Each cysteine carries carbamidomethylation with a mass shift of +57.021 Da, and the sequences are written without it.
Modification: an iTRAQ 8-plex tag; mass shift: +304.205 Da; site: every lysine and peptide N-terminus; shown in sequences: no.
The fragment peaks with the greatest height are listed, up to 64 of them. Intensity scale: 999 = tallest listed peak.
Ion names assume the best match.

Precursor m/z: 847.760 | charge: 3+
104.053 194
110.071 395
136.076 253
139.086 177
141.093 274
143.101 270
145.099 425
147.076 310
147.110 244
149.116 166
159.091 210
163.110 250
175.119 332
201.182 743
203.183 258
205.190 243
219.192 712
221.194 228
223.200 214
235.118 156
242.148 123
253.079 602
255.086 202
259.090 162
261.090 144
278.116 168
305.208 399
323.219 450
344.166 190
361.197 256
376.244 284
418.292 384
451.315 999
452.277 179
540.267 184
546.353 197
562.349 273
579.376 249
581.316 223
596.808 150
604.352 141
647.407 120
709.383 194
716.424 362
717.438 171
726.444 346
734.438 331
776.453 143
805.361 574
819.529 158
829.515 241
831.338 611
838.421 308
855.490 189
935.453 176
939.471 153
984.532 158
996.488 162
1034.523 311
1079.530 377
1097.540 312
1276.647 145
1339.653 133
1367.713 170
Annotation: 451.315: y_1, 579.376: y_2, 726.444: y_3, 855.490: y_4, 984.532: y_5, 452.277: b_1, 581.316: b_2, 709.383: b_3, 838.421: b_4, 939.471: b_5, 996.488: b_6, 1097.540: b_7, 1339.653: b_9, 562.349: y_2-NH3, 1079.530: b_7-H2O, 104.053: Imm-M
Suggested sequence: FEQETGTIESMEEFQK (secure)
Formula: C97[13C]14H173N25[15N]2O38S; Monoisotopic mass: 2540.2566 Da; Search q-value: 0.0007; Species: Penaeus vannamei; Order not fixed by the main ion series: I8-E9, S10-M11

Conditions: Species of origin: Penaeus vannamei. Sample conditions: material: hepatopancreas; treatment: white spot syndrome virus infection; time: 12 h post infection. For digestion, trypsin was used. Spectra from Q Exactive HF.